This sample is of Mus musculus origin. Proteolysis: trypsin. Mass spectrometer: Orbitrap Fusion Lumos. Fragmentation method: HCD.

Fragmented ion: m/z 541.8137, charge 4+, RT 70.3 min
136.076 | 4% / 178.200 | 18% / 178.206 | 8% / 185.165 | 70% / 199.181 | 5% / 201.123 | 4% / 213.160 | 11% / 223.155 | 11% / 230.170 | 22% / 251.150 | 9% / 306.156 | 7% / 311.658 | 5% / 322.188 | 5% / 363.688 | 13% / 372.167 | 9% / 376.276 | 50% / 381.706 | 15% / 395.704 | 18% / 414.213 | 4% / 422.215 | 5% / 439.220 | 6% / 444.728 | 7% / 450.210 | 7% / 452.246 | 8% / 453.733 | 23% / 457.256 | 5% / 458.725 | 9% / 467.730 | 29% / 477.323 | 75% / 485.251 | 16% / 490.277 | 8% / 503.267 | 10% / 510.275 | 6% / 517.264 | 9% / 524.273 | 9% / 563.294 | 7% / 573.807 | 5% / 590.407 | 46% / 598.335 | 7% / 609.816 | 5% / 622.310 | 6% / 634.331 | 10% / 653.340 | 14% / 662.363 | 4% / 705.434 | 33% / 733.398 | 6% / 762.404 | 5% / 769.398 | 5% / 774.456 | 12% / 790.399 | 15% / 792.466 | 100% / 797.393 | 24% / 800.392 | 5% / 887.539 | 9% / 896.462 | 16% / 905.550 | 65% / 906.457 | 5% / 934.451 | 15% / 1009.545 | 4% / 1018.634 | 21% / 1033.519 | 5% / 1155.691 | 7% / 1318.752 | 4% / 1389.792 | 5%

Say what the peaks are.
* 376.276 = y1 +K[+229.1629]
* 477.323 = y2 +T
* 590.407 = y3 +L
* 705.434 = y4 +D
* 792.466 = y5 +S
* 905.550 = y6 +L
* 1018.634 = y7 +L
* 1155.691 = y8 +H
* 1318.752 = y9 +Y
* 1389.792 = y10 +A
* 213.160 = b2 +LV
* 662.363 = b7
* 1009.545 = b10 +IAY
* 573.807 = b11++ +H
* 774.456 = y5-H2O
* 887.539 = y6-H2O
* 185.165 = a2
* 201.123 = internal-LS
* 223.155 = internal-HI-CO
* 251.150 = internal-HI
* 306.156 = internal-PAH
* 322.188 = internal-AHI
* 372.167 = internal-AYH
* 414.213 = internal-YHL
* 485.251 = internal-HIAY
* 490.277 = internal-PAHIA
* 653.340 = internal-PAHIAY
* 136.076 = imm. Y
* 230.170 = cleaved tag

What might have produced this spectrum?
LVGSPAHIAYHLLSDLTK[+229.1629]
Assignment confidence: confident, 99%
Other contenders: none in contention

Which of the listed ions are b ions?
b2, b7, b10 and b11.

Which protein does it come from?
Acetyl-coenzyme A thioesterase (Acot12, Q9DBK0), residues 396 to 413.

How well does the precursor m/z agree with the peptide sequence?
The theoretical value, m/z 541.8136, yields a relative error of +0.1 ppm.